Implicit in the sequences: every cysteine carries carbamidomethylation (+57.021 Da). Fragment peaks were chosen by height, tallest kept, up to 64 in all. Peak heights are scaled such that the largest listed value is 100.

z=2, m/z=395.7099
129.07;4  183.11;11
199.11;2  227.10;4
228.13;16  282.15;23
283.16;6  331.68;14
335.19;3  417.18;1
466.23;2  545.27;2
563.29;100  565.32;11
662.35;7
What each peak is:
335.19  y3
466.23  y4
563.29  y5
282.15  y5²⁺
662.35  y6
331.68  y6²⁺
129.07  b2
228.13  b3
545.27  y5-H2O
417.18  int. PMST
Peptide candidates: {"GAVPMSTK": 0.99}
Elemental formula: C33H59N9O11S
Calculated mass: 789.4055 Da
Intensity explained: 83%
Backbone bonds with an ion: 4 of 7

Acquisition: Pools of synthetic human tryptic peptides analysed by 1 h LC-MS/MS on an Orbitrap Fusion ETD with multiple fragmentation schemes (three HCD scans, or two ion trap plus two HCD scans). Fragmentation by HCD. These are synthetic peptides, not a digest.